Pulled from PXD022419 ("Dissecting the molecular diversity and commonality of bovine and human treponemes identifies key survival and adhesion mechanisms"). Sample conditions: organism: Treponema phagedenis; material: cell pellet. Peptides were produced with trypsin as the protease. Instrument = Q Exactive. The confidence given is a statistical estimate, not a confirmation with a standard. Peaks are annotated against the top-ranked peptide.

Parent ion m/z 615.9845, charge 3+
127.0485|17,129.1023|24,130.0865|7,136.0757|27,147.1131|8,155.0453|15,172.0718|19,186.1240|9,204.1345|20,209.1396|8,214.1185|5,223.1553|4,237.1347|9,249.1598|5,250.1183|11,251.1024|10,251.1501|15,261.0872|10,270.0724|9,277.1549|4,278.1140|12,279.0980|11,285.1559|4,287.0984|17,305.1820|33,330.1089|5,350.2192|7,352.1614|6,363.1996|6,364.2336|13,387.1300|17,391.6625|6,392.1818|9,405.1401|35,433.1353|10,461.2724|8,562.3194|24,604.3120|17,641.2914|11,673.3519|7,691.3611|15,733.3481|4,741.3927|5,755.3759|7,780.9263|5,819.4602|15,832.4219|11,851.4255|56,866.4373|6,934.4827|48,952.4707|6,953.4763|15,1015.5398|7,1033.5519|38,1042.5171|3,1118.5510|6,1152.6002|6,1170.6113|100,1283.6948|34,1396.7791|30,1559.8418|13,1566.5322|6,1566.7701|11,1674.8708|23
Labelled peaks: y1 +K (147.1131), y2 +G (204.1345), y3 +T (305.1820), y5 +GV (461.2724), y6 +T (562.3194), y7 +E (691.3611), y8 +K (819.4602), y9 +D (934.4827), y10 +V (1033.5519), y11 +H (1170.6113), y12 +L (1283.6948), y13 +L (1396.7791), y14 +Y (1559.8418), y15 +D (1674.8708), b2 +GN (172.0718), b3 +D (287.0984), y1-18 (129.1023), y1-17 (130.0865), y2-18 (186.1240), y7-18 (673.3519), y10-18 (1015.5398), y11-18 (1152.6002), b2-17 (155.0453), b3-17 (270.0724), b4-17 (433.1353), int(HV-28) (209.1396), int(LH-28) (223.1553), int(HV) (237.1347), int(YL-28) (249.1598), int(DY-28) (251.1024), int(LH) (251.1501), int(YL) (277.1549), int(DY) (279.0980), int(LHV) (350.2192), int(HVD) (352.1614), int(LLH) (364.2336), int(DYL) (392.1818), imm(Y) (136.0757)
Sequences that fit:
- GNDYLLHVDKETGVTGK, probability 0.99
Modified residues: none; Molecular formula: C80H128N22O28; Share of listed intensity explained: 69%; Protein: 34 kDa membrane antigen (tpd, A0A0B7H054); Peptide ends: one end was not made by the enzyme